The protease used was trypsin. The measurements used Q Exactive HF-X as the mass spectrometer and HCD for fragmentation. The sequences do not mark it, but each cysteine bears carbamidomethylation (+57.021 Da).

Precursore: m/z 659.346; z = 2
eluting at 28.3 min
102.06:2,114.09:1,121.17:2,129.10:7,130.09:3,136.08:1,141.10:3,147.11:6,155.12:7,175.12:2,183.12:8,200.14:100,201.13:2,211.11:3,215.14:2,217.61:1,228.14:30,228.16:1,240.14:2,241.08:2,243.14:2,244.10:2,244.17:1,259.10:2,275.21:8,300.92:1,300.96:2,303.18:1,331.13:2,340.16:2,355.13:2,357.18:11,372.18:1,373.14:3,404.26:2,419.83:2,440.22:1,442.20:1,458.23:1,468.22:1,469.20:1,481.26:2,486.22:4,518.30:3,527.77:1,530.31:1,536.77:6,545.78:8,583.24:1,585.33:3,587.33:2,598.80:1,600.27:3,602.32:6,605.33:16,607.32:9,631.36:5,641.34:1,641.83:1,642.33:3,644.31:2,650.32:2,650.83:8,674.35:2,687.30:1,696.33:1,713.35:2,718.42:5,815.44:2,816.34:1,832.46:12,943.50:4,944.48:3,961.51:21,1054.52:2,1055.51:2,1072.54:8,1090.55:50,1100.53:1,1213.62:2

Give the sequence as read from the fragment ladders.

With a charge of 2+, the precursor at m/z 659.346 amounts to 1316.677 Da as a neutral molecule.

y ions, from the C-terminus, starting at water plus a proton (19.018):
y1 147.11: +128.09 = K
y2 275.21: +128.10 = K
y3 404.26: +129.05 = E
y4 518.30: +114.04 = N
y5 605.33: +87.03 = S
y6 718.42: +113.09 = L/I
y7 832.46: +114.04 = N
y8 961.51: +129.05 = E
y9 1090.55: +129.04 = E
How far from the last y ion to MH+? 227.13 = a gap, perhaps A + R, or L/I + N, or Q + V

b series (read from the N-terminus; start 1.007, a proton):
b2 228.14: +227.13 = a gap, perhaps A + R, or L/I + N, or Q + V
b3 357.18: +129.04 = E
b4 486.22: +129.04 = E
b5 600.27: +114.05 = N
b6 713.35: +113.08 = L/I

So far the sequence reads [227.13]EENLSNEKK, with masses in place of the unread parts. L = Leu or Ile.

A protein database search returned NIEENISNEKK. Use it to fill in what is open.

227.13 = NI (calculated 227.127)
The peptide's calculated mass is 1316.657 Da.

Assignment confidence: near certain, 99%
Fragment ions: 147.11 y(1), 275.21 y(2), 404.26 y(3), 518.30 y(4), 605.33 y(5), 718.42 y(6), 832.46 y(7), 961.51 y(8), 481.26 y(8)²⁺, 1090.55 y(9), 545.78 y(9)²⁺, 602.32 y(10)²⁺, 228.14 b(2), 357.18 b(3), 486.22 b(4), 600.27 b(5), 713.35 b(6), 129.10 y(1)-H2O, 130.09 y(1)-NH3, 587.33 y(5)-H2O, 815.44 y(7)-NH3, 943.50 y(8)-H2O, 944.48 y(8)-NH3, 1072.54 y(9)-H2O, 536.77 y(9)-H2O²⁺, 211.11 b(2)-NH3, 340.16 b(3)-NH3, 468.22 b(4)-H2O, 469.20 b(4)-NH3, 583.24 b(5)-NH3, 696.33 b(6)-NH3, 200.14 a(2), 458.23 a(4), 650.83 p-NH3²⁺, 183.12 internal IS-H2O, 201.13 internal IS, 215.14 internal IE-CO, 241.08 internal EE-H2O, 243.14 internal IE, 244.10 internal EN, 259.10 internal EE, 331.13 internal SNE, 355.13 internal EEN-H2O, 372.18 internal IEE, 373.14 internal EEN, 102.06 imm E